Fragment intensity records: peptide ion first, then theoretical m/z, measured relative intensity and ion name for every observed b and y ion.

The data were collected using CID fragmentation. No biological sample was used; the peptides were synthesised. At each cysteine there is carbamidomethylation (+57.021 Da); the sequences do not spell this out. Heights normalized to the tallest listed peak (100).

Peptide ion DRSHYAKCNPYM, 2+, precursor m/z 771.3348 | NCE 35
272.135 5 = b2
313.122 10 = y2
359.167 4 = b3
365.667 1 = b6(2+)
406.675 1 = y6(2+)
410.174 40 = y3
429.714 1 = b7(2+)
442.194 1 = y7(2+)
496.226 20 = b4
509.730 3 = b8(2+)
523.725 1 = y8(2+)
524.217 10 = y4
566.751 20 = b9(2+)
592.255 3 = y9(2+)
615.278 26 = b10(2+)
635.771 3 = y10(2+)
659.290 42 = b5
684.248 13 = y5
696.809 76 = b11(2+)
713.821 100 = y11(2+)
730.327 62 = b6
812.343 29 = y6
858.422 65 = b7
883.380 28 = y7
1018.452 15 = b8
1046.443 15 = y8
1132.495 93 = b9
1183.502 5 = y9
1229.548 1 = b10
1270.534 8 = y10
1392.611 1 = b11
1426.635 1 = y11

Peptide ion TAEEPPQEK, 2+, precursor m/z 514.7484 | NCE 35
147.113 1 = y1
173.092 13 = b2
251.137 1 = y4(2+)
276.155 5 = y2
299.663 20 = y5(2+)
302.135 10 = b3
364.185 1 = y6(2+)
404.214 2 = y3
428.706 22 = y7(2+)
431.177 52 = b4
464.225 2 = y8(2+)
501.267 6 = y4
528.230 1 = b5
598.320 100 = y5
625.283 1 = b6
727.362 21 = y6
753.341 6 = b7
856.405 34 = y7
882.384 4 = b8
927.442 1 = y8

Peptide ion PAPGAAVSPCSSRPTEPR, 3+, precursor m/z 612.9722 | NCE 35
175.119 1 = y1
201.111 1 = y3(2+)
266.150 1 = b3
272.172 16 = y2
323.171 1 = b4
378.212 1 = y6(2+)
394.208 3 = b5
401.214 1 = y3
421.728 1 = y7(2+)
465.244 4 = y8(2+)
465.246 4 = b6
502.262 1 = y4
545.259 1 = y9(2+)
564.314 4 = b7
593.785 6 = y10(2+)
599.315 1 = y5
637.301 23 = y11(2+)
651.346 2 = b8
668.327 1 = b14(2+)
686.836 11 = y12(2+)
718.851 1 = b15(2+)
722.354 21 = y13(2+)
748.399 1 = b9
755.416 1 = y6
757.873 5 = y14(2+)
783.372 26 = b16(2+)
786.383 11 = y15(2+)
834.910 100 = y16(2+)
842.448 1 = y7
870.428 4 = y17(2+)
908.429 1 = b10
1082.494 1 = b12
1238.595 1 = b13

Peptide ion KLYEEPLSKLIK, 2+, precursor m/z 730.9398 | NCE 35
242.186 6 = b2
260.197 6 = y2
351.250 1 = y6(2+)
373.281 8 = y3
399.776 1 = y7(2+)
405.250 7 = b3
437.239 1 = b7(2+)
464.297 2 = y8(2+)
480.755 1 = b8(2+)
501.376 5 = y4
528.819 5 = y9(2+)
534.292 10 = b4
544.803 2 = b9(2+)
588.408 9 = y5
601.345 34 = b10(2+)
610.350 47 = y10(2+)
657.887 63 = b11(2+)
663.335 30 = b5
666.892 100 = y11(2+)
701.492 4 = y6
760.388 2 = b6
798.545 87 = y7
873.472 14 = b7
927.587 37 = y8
960.504 18 = b8
1056.630 33 = y9
1088.599 19 = b9
1201.683 18 = b10
1219.693 56 = y10
1314.767 25 = b11
1332.777 21 = y11

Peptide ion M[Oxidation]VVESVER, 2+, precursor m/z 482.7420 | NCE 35
175.119 3 = y1
245.635 1 = y4(2+)
247.111 28 = b2
304.162 7 = y2
310.156 1 = y5(2+)
346.180 46 = b3
359.690 3 = y6(2+)
403.230 7 = y3
409.224 1 = y7(2+)
490.262 23 = y4
562.254 2 = b5
619.305 70 = y5
661.323 1 = b6
718.373 100 = y6
790.365 2 = b7
817.441 4 = y7